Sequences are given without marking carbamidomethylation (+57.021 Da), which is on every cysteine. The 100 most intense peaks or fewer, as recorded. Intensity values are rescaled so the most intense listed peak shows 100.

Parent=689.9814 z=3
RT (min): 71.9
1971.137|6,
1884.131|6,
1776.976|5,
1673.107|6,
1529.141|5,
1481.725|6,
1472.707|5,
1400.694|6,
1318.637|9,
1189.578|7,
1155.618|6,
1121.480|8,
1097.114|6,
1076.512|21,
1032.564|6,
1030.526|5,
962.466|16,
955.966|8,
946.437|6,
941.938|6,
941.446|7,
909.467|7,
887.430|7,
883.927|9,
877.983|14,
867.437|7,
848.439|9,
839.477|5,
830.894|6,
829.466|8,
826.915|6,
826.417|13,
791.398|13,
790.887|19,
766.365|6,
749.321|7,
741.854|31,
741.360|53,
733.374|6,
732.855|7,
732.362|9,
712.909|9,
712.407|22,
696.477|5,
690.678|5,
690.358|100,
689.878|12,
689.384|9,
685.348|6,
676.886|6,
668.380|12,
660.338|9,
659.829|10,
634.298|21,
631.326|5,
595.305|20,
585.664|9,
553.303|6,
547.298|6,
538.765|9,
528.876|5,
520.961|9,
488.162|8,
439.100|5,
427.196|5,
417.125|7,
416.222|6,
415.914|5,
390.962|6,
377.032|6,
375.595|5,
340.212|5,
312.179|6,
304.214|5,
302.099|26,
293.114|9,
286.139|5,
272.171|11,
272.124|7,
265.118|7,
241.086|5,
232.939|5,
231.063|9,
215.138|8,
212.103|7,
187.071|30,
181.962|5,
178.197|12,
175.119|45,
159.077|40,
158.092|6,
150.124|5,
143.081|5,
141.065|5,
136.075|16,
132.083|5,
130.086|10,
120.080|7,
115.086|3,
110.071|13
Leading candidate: DADDAVYELNGK[Dimethyl]DLCGER (0.90)
Modified residues: dimethylation on K12 | Matched intensity: 43% | Cleavages seen: 12 of 17 | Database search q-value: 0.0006 | Source protein: Serine/arginine-rich splicing factor 4 (Srsf4, Q8VE97) | Order not fixed by the main ion series: D1-A2, G11-K12, L14-E17
Fragment annotation: 136.075 imm. Y, 158.092 y1-NH3, 159.077 a2, 175.119 y1, 187.071 b2, 231.063 internal DD, 265.118 internal YE-CO, 286.139 internal DAV, 293.114 internal YE, 302.099 b3, 417.125 b4, 488.162 b5, 538.765 y9²⁺, 595.305 y10²⁺, 634.298 y5, 659.829 y11²⁺, 732.362 y12-H2O²⁺, 732.855 y12-NH3²⁺, 741.360 y12²⁺, 749.321 y6, 790.887 y13²⁺, 826.417 y14²⁺, 826.915 y14²⁺ iso1, 883.927 y15²⁺, 887.430 y7-H2O, 941.446 y16²⁺, 962.466 y8, 1076.512 y9, 1189.578 y10, 1318.637 y11, 1481.725 y12

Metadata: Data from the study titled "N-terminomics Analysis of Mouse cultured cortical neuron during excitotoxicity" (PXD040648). The sample under study is from Mus musculus. Sample details: strain: C57BL/6; material: primary cortical neurons (embryonic, 7 days in vitro); medium: neurobasal medium with B27; extract: N-terminal peptide enrichment (TAILS); fraction: fraction 2. enzyme=trypsin. The mass spectrometer used was LTQ Orbitrap, with HCD as the fragmentation method.